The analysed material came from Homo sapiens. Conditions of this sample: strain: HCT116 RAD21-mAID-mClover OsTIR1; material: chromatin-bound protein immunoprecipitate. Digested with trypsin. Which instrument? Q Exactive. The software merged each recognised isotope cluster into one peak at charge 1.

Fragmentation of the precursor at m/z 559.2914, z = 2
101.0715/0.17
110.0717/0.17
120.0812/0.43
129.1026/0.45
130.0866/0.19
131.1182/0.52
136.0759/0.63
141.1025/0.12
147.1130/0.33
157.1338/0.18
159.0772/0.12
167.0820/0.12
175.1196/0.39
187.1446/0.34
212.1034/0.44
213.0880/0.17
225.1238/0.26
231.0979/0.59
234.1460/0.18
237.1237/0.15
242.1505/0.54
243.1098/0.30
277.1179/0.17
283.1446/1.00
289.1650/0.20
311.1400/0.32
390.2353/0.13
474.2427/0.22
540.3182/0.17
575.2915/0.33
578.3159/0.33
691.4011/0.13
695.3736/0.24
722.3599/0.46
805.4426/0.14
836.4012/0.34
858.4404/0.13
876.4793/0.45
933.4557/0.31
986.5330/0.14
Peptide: LAPNFTANNR
Reliability: confident
Other candidates: none in contention
Modifications: none | Monoisotopic mass: 1116.5676 Da | Precursor error: +0.6 ppm | Source protein: Centrosomal protein of 131 kDa (CEP131, Q9UPN4) | Residues: 163-172 | Species: Homo sapiens | Measured neutral mass: 1116.568 Da | Specificity: one end was not made by the enzyme
Fragment annotation: 120.0812 imm F | 157.1338 a2 | 175.1196 y1 | 289.1650 y2 | 474.2427 y4 | 575.2915 y5 | 722.3599 y6 | 836.4012 y7 | 933.4557 y8